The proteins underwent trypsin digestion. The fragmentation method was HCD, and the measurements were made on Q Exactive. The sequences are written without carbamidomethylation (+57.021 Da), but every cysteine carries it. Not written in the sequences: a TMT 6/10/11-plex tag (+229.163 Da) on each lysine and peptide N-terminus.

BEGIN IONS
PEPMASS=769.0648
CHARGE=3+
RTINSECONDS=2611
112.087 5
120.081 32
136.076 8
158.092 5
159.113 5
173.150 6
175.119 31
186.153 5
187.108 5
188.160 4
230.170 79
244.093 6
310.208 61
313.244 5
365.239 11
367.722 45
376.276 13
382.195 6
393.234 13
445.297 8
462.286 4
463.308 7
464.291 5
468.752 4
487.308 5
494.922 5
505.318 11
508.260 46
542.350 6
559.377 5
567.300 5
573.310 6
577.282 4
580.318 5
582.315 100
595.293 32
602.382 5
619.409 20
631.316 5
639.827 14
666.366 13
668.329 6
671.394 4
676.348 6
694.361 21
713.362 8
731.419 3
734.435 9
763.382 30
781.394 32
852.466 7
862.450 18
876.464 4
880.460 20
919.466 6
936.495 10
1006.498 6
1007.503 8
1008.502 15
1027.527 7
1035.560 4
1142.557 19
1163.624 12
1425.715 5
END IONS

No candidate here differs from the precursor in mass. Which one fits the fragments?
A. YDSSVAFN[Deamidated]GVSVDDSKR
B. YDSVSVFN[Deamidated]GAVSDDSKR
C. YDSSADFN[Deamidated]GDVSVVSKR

Best fit: B
A count of matched b and y ions gives 10 for A, 21 for B and 6 for C.

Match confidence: very high
Matched peaks:
112.087 → immonium R-NH3
120.081 → immonium F
136.076 → immonium Y
158.092 → y1-NH3
159.113 → int SV-CO
175.119 → y1
187.108 → int SV
230.170 → tag ion
244.093 → int N[Deamidated]GA
310.208 → y3 2+
365.239 → a1
367.722 → y4 2+
393.234 → b1
445.297 → int SK
468.752 → y6 2+
508.260 → b2
567.300 → a3
573.310 → y9-H2O 2+
577.282 → b3-H2O
582.315 → y9 2+
595.293 → b3
602.382 → y3-NH3
619.409 → y3
631.316 → y10-NH3 2+
639.827 → y10 2+
666.366 → a4
676.348 → b4-H2O
694.361 → b4
713.362 → y11 2+
734.435 → y4
763.382 → prec-NH3 3+
781.394 → b5
852.466 → a6
862.450 → b6-H2O
880.460 → b6
919.466 → y6-NH3
936.495 → y6
1027.527 → b7
1035.560 → y7
1142.557 → b8
1163.624 → y9
1425.715 → y11